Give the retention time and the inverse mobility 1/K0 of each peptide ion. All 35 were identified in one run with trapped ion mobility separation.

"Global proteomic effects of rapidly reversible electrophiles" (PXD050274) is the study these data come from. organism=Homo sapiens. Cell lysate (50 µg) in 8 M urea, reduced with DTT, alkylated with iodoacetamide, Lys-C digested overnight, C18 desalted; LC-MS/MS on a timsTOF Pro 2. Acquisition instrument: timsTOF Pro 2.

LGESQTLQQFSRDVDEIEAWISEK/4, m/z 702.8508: 54.7 min, 1/K0 0.905
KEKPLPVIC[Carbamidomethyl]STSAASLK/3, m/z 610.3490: 25.3 min, 1/K0 0.846
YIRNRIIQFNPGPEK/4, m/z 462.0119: 26.0 min, 1/K0 0.806
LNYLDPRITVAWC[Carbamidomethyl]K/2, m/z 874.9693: 37.9 min, 1/K0 1.116
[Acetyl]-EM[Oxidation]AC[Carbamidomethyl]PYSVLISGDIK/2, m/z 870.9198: 47.8 min, 1/K0 1.148
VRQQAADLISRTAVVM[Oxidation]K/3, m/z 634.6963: 24.7 min, 1/K0 0.924
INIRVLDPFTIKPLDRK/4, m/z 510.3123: 36.8 min, 1/K0 0.773
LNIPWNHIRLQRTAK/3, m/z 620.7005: 29.3 min, 1/K0 0.878
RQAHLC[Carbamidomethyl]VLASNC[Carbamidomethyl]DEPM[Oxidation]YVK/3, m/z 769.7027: 25.0 min, 1/K0 0.944
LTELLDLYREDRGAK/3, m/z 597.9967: 32.1 min, 1/K0 0.857
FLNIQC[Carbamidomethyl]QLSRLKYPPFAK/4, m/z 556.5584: 39.4 min, 1/K0 0.812
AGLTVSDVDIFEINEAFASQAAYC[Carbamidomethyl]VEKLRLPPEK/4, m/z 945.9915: 51.1 min, 1/K0 1.097
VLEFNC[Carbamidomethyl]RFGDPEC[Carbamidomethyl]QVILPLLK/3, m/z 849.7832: 45.3 min, 1/K0 0.990
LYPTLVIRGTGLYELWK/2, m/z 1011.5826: 44.8 min, 1/K0 1.267
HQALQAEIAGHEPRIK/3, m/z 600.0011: 22.9 min, 1/K0 0.920
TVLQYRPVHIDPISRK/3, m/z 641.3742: 26.6 min, 1/K0 0.897
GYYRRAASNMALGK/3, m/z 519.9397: 18.9 min, 1/K0 0.805
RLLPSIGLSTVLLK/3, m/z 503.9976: 41.1 min, 1/K0 0.854
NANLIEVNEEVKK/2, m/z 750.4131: 24.6 min, 1/K0 1.041
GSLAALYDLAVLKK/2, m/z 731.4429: 40.3 min, 1/K0 1.057
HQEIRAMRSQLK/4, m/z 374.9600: 15.8 min, 1/K0 0.725
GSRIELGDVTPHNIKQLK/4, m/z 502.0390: 26.3 min, 1/K0 0.835
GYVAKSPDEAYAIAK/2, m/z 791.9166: 24.2 min, 1/K0 1.116
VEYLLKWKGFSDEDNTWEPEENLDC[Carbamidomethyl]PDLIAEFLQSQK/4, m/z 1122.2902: 49.8 min, 1/K0 0.955
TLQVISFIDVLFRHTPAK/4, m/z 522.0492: 50.8 min, 1/K0 0.789
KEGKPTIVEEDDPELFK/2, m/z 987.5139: 27.8 min, 1/K0 1.193
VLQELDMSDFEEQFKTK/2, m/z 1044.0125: 38.9 min, 1/K0 1.231
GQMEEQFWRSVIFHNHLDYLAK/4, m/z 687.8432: 40.7 min, 1/K0 0.903
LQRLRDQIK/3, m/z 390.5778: 16.5 min, 1/K0 0.711
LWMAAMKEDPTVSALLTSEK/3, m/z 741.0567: 41.0 min, 1/K0 1.031
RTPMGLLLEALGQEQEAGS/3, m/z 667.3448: 49.7 min, 1/K0 0.842
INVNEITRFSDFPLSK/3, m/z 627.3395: 39.3 min, 1/K0 0.841
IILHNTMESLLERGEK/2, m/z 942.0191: 32.0 min, 1/K0 1.176
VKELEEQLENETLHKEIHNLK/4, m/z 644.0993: 27.9 min, 1/K0 0.882
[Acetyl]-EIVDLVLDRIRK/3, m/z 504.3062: 49.0 min, 1/K0 0.773